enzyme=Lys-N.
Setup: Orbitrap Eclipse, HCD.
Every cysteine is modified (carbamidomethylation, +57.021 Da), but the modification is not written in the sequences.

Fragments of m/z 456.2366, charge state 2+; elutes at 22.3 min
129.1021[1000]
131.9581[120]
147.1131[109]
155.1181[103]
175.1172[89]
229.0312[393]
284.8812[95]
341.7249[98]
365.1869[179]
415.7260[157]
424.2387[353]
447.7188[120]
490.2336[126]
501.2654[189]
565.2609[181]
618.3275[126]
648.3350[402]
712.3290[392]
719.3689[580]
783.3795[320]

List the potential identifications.
KAFAEAM[Oxidation]K
ID confidence: 99%

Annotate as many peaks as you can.
129.1021 y1-H2O
147.1131 y1
365.1869 y3
424.2387 precursor-CH4SO++
447.7188 precursor-NH3++
501.2654 y5-CH4SO
565.2609 y5
618.3275 b6
648.3350 y6-CH4SO
712.3290 y6
783.3795 y7

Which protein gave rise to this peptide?
Succinate-semialdehyde dehydrogenase, mitochondrial (ALDH5A1, P51649), residues 358 to 365.

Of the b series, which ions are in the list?
b6.